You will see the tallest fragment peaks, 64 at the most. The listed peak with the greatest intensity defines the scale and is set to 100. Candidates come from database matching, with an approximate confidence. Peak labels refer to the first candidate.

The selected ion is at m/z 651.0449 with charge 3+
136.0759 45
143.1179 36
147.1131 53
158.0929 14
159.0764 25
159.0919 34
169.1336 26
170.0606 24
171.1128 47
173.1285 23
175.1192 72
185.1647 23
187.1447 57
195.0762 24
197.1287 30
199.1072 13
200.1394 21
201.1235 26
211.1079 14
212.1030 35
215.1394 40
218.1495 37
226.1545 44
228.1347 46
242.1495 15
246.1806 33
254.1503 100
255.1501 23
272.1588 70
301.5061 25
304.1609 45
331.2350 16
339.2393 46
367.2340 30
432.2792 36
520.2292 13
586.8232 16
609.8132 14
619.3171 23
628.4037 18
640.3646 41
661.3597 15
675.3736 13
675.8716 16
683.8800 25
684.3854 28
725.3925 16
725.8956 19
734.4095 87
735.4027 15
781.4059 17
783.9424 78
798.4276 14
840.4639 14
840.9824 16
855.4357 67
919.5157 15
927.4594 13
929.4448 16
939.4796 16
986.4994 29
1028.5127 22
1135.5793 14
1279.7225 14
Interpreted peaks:
254.15: b3-H2O
734.41: y13^2
783.94: y14^2
272.16: b3
147.11: y1
171.11: b2
640.36: y11^2
218.15: y2
432.28: y4
143.12: a2
367.23: b4-H2O
684.39: y12^2 13C
201.12: y2-NH3
683.88: y12^2
200.14: y2-H2O
725.90: y13-NH3^2
628.40: y6
675.87: y12-NH3^2 13C
725.39: y13-H2O^2
331.24: y3
919.52: y17^2
1279.72: y11
675.37: y12-NH3^2
Proposed peptides:
1. LGTLVTSPNFRHPVTLAK (very high)
Formula: C89H147N25O24
Calculated mass: 1950.1051 Da
Matched intensity: 43%
Backbone bonds with an ion: 12 of 17
Measured neutral mass: 1950.113 Da
Order taken from the database: P8-H12, P13-V14

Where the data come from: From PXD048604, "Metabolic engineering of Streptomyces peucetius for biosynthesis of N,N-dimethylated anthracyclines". organism=Streptomyces peucetius subsp. caesius. Proteolysis was carried out with trypsin. Acquired on Q Exactive HF with HCD.